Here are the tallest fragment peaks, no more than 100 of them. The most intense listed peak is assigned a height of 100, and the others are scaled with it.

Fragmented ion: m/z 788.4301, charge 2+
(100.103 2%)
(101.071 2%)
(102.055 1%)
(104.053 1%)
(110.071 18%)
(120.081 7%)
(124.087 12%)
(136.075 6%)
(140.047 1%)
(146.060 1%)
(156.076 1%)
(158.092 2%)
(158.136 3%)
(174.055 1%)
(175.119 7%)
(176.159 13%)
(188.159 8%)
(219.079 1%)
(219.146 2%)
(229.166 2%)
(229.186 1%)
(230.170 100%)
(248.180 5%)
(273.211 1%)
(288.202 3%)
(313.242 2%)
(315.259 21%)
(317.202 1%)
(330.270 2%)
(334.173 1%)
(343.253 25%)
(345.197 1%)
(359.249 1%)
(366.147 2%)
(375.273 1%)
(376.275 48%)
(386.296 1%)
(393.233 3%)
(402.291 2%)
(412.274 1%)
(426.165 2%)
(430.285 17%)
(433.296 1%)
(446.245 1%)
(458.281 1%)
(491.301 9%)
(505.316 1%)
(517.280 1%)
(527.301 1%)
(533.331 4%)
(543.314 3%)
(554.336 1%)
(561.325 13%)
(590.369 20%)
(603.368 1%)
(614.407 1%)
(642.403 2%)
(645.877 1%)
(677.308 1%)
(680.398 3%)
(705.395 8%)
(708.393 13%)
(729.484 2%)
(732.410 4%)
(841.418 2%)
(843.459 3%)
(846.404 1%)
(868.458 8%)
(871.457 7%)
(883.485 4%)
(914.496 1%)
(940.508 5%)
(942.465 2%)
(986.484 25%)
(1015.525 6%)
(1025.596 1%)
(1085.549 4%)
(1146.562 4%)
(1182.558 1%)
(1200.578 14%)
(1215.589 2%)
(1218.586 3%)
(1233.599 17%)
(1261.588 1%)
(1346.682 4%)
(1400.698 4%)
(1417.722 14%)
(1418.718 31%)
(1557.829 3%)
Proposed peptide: (tmt)-ISMFYDVDK(tmt) (confidence 99%)
Calculated monoisotopic mass: 1574.8420 Da; Mass error: +2.3 ppm; Matched intensity: 67%; Bond coverage: 8 of 8; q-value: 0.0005; Protein match: Fibronectin type-III domain-containing protein (NEMVEDRAFT_v1g242265, A7S1W3); Protein's organism: Nematostella vectensis; Measured neutral mass: 1574.846 Da
Matched peaks:
tag ion: 230.170
y1: 376.275
b6: 986.484
b1: 343.253
a1: 315.259
y3: 590.369
y8: 1233.599
b2: 430.285
b8: 1200.578
b3: 561.325
b4: 708.393
y2: 491.301
y4: 705.395
y5: 868.458
Imm-F: 120.081
b5: 871.457
Imm-Y: 136.075
y6: 1015.525
a3: 533.331
b7: 1085.549
y7: 1146.562
a4: 680.398
a5: 843.459
b3-18: 543.314
a2: 402.291
internal FYD: 426.165
internal SMF: 366.147
y8-18: 1215.589
b2-18: 412.274
internal SM: 219.079
y1-17: 359.249
Imm-M: 104.053
b8-18: 1182.558

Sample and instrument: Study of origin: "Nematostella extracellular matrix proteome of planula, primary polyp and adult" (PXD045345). The sample is from Nematostella vectensis. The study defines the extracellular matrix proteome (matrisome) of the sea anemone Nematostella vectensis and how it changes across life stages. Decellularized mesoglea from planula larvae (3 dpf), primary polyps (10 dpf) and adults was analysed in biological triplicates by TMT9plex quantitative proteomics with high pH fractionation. The sample: material: decellularized mesoglea (extracellular matrix). Digest: trypsin. Mass spectrometer used: Q Exactive.